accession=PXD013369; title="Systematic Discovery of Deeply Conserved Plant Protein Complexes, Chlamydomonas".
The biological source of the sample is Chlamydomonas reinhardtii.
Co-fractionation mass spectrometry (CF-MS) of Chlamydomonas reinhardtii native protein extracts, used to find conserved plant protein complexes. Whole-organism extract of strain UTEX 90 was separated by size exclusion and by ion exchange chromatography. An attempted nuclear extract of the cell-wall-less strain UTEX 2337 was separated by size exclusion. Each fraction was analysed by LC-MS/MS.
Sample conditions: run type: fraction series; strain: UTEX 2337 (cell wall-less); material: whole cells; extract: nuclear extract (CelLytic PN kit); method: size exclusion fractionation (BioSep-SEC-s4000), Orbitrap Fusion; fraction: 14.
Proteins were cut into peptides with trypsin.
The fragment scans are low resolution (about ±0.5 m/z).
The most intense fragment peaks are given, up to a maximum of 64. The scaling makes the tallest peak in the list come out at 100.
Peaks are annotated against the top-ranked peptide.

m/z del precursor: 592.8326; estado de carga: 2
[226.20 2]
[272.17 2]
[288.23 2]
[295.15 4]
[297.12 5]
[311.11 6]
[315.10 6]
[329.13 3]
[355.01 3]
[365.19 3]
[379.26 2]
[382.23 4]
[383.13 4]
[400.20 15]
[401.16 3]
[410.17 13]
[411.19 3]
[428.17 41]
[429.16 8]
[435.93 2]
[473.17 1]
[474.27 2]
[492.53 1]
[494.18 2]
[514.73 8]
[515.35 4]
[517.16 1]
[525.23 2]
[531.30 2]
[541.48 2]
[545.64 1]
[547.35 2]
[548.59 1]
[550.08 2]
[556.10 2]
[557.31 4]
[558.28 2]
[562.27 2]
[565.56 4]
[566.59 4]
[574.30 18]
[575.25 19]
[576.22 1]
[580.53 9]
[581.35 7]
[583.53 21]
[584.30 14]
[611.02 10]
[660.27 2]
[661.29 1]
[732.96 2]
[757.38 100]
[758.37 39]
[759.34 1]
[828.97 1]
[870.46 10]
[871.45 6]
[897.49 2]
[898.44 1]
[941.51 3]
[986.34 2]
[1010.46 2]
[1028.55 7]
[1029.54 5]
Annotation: 297.12 b4-H2O, 315.10 b4, 379.26 y5^2, 400.20 a5, 410.17 b5-H2O, 428.17 b5, 429.16 b5 13C, 474.27 y3, 514.73 y8^2, 525.23 b6, 583.53 prec-H2O^2, 660.27 y4, 757.38 y5, 758.37 y5 13C, 870.46 y6, 871.45 y6 13C, 941.51 y7, 1028.55 y8, 1029.54 y8 13C
Possible peptides:
#1 GVSALPWWLR (confidence 99%)
Mods: none | Calculated mass: 1183.6502 Da | Cleavages seen: 6 of 9 | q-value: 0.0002 | Protein: Sec20 C-terminal domain-containing protein (CHLRE_02g090650v5, A0A2K3E180) | Taxon: Chlamydomonas reinhardtii | Observed mass: 1183.651 Da | Order not fixed by the main ion series: G1-V2, W8-R10